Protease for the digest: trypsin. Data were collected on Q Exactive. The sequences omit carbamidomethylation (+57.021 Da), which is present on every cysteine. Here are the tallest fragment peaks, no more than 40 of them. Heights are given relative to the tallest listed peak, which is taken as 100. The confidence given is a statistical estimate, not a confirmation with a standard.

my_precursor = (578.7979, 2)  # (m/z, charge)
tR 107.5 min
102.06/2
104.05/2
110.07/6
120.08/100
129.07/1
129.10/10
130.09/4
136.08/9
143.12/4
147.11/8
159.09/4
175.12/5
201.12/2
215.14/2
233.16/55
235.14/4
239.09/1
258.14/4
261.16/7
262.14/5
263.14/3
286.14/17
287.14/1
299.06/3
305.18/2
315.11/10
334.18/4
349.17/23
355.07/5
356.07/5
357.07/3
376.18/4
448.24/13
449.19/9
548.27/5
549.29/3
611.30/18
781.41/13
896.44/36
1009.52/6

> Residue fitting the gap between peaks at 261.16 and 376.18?
With a residue mass of 115.03, aspartate (D) matches the gap of 115.02.

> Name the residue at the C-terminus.
Lysine, written K.

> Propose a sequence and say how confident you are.
1. FLDGIYVSDK (high, 99%)

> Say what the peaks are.
- imm(F), 120.08
- y1-H2O, 129.10
- y1-NH3, 130.09
- imm(Y), 136.08
- y1, 147.11
- a2, 233.16
- internal YV-CO, 235.14
- b2, 261.16
- y2, 262.14
- internal YV, 263.14
- internal LDG, 286.14
- internal GIY, 334.18
- y3, 349.17
- b3, 376.18
- y4, 448.24
- y5, 611.30
- y7, 781.41
- y8, 896.44
- y9, 1009.52